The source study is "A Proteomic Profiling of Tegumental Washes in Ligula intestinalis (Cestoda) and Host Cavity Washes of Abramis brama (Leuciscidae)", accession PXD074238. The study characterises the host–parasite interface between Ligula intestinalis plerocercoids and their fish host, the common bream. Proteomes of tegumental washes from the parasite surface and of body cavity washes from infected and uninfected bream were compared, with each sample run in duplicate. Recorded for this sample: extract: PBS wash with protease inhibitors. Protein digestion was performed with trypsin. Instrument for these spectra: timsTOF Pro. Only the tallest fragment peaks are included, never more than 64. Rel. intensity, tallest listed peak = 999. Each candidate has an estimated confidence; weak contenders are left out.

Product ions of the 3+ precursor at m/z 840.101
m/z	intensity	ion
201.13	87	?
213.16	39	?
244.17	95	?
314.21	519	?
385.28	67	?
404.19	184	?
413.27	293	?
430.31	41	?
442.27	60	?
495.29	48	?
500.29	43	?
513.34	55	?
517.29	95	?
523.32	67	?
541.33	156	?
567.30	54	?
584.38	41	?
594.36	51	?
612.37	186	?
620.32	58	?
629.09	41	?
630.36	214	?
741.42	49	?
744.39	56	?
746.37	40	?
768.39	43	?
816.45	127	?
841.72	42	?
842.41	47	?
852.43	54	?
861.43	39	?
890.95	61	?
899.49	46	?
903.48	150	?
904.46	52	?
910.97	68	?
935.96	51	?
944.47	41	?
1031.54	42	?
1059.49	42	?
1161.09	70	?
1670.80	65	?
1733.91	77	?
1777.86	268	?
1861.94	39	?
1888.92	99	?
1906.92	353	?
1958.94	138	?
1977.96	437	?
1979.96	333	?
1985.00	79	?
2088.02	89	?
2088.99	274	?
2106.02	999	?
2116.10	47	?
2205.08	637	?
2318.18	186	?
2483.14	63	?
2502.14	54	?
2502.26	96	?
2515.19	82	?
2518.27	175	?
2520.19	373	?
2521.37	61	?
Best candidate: unknown
Measured neutral mass: 2517.281 Da